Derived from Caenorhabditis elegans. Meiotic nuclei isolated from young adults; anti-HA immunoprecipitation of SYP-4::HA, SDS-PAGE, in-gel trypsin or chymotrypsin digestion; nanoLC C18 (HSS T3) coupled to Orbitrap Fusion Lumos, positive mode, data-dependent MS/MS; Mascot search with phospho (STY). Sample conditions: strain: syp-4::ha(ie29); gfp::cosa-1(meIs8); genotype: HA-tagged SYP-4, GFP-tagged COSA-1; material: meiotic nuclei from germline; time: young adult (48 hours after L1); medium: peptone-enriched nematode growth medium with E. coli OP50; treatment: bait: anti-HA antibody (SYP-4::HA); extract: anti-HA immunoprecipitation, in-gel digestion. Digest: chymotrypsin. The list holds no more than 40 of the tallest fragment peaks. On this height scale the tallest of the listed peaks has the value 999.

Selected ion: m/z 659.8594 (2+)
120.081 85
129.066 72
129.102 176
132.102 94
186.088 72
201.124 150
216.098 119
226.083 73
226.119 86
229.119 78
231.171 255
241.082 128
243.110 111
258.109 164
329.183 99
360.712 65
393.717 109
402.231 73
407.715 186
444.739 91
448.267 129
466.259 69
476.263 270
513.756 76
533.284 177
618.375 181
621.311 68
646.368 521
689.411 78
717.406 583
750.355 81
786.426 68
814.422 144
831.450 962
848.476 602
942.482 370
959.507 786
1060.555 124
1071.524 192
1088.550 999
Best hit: AGPLHGLANQEVL (0.99)
Modified residues: none
Precursor mass error: +0.1 ppm
Cleavages seen: 10 of 12
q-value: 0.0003
Organism: Caenorhabditis elegans
Neutral mass: 1317.704 Da
Identified fragments: b2 (129.066), y1 (132.102), AN internal (186.088), EV-CO internal (201.124), b3 (226.119), EV internal (229.119), y2 (231.171), NQ internal (243.110), QE internal (258.109), b9-NH3++ (407.715), a5 (448.267), b5 (476.263), b6 (533.284), a7 (618.375), b7 (646.368), a8 (689.411), b8 (717.406), b9-NH3 (814.422), b9 (831.450), b10-NH3 (942.482), b10 (959.507), a11 (1060.555), b11-NH3 (1071.524), b11 (1088.550)